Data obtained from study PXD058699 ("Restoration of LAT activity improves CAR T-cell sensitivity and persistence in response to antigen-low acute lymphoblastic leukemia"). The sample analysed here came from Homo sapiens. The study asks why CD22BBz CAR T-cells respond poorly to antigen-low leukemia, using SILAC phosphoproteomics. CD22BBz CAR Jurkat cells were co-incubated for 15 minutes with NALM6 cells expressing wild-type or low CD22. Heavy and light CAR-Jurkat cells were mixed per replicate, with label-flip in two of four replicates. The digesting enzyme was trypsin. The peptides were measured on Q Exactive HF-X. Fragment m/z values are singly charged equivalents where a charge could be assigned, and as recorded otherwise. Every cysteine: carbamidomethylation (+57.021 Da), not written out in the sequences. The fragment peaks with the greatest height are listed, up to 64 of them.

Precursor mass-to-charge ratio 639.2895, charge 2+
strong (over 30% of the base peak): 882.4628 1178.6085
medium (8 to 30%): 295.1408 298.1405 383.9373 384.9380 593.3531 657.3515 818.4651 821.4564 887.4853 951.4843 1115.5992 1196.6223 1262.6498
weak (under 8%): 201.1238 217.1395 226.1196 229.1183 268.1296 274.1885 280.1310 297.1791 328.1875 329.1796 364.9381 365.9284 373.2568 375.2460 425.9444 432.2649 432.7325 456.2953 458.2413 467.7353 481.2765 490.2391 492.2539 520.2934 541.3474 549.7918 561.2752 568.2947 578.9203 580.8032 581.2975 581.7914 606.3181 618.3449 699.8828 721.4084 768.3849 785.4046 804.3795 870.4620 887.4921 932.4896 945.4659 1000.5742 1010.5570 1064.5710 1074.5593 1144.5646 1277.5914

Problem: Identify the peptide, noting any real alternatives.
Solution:
* DLS[Phospho]PQHM[Oxidation]VVR (confidence 99%)

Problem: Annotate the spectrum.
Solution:
ion	m/z
a2	201.1238
b2	229.1183
y2	274.1885
y5-CH4SO(2+)	297.1791
b3-H3PO4	298.1405
y5(2+)	329.1796
y3	373.2568
y4-CH4SO	456.2953
y4	520.2934
y5-CH4SO	593.3531
y5	657.3515
y6-CH4SO	721.4084
y6-NH3	768.3849
y6	785.4046
y7-CH4SO	818.4651
y7	882.4628
y8-H3PO4	951.4843
y9-H3PO4	1064.5710